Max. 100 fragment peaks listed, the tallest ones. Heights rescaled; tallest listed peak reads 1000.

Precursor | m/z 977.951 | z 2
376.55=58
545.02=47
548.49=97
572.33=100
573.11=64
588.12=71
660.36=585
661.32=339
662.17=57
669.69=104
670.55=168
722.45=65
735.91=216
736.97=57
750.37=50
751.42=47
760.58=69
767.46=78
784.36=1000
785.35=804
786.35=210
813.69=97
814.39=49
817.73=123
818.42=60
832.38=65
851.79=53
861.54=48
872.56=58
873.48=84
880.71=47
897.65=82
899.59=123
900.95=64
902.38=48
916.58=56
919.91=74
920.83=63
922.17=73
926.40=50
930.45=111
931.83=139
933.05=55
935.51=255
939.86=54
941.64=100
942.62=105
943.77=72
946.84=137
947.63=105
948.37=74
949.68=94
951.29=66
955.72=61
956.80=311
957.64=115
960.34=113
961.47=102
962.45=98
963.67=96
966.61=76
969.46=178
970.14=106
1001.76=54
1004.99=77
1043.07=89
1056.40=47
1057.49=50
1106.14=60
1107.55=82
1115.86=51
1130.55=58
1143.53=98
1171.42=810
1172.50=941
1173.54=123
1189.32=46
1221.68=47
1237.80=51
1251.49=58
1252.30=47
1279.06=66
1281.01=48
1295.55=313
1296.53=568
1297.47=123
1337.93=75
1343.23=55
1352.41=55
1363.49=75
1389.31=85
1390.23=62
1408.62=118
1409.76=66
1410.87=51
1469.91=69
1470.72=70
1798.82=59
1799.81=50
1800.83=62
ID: (tmt)-SC(nem)DPAVEDPC(nem)GLNR
Reliability: 0.90
Molecular formula: C78[13C]4H128N21[15N]O29S2
Calculated monoisotopic mass: 1953.8764 Da
Share of listed intensity explained: 23%
Bond coverage: 3 of 13
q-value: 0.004
Source protein: Exportin-5 (Xpo5, Q924C1)
Protein positions: 705-718
Neutral mass: 1953.887 Da
Identified fragments:
* 660.36 = b3
* 767.46 = y6-NH3
* 784.36 = y6
* 899.59 = y7 or a6
* 1056.40 = b7
* 1143.53 = a8
* 1171.42 = b8
* 1295.55 = y11

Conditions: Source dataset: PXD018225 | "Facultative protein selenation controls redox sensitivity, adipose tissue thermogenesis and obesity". In terms of species, the sample is from Mus musculus. Proteins were proteolysed with trypsin. The spectra come from LTQ Orbitrap Velos, and fragmentation was by CID. Fragment m/z values are accurate only to about 0.5.